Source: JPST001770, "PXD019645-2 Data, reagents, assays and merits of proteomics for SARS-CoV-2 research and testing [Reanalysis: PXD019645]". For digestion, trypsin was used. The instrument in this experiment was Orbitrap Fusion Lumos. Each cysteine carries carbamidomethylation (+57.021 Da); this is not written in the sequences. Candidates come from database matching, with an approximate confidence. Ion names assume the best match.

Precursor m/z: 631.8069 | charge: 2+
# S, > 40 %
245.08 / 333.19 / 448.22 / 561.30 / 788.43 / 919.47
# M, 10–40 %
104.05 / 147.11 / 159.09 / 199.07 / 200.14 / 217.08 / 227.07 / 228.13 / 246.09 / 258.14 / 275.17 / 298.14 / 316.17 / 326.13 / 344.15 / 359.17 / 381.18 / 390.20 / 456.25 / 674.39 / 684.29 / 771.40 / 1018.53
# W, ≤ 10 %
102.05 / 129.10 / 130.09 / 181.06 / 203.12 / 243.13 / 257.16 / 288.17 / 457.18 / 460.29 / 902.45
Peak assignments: [(147.11, "y1+"), (333.19, "y2+"), (448.22, "y3+"), (561.30, "y4+"), (674.39, "y5+"), (788.43, "y6+"), (919.47, "y7+"), (1018.53, "y8+"), (245.08, "b2+"), (344.15, "b3+"), (129.10, "y1-H2O+"), (130.09, "y1-NH3+"), (316.17, "y2-NH3+"), (771.40, "y6-NH3+"), (902.45, "y7-NH3+"), (227.07, "b2-H2O+"), (326.13, "b3-H2O+"), (457.18, "b4-H2O+"), (102.05, "a1+"), (217.08, "a2+"), (200.14, "internal NI-CO"), (228.13, "internal NI"), (246.09, "internal MN"), (359.17, "internal MNI"), (456.25, "internal NILD"), (104.05, "M immonium"), (159.09, "W immonium")]
Best match: EDVMNILDWK, probability 0.99
Elemental formula: C56H87N13O18S; Explained intensity: 82%; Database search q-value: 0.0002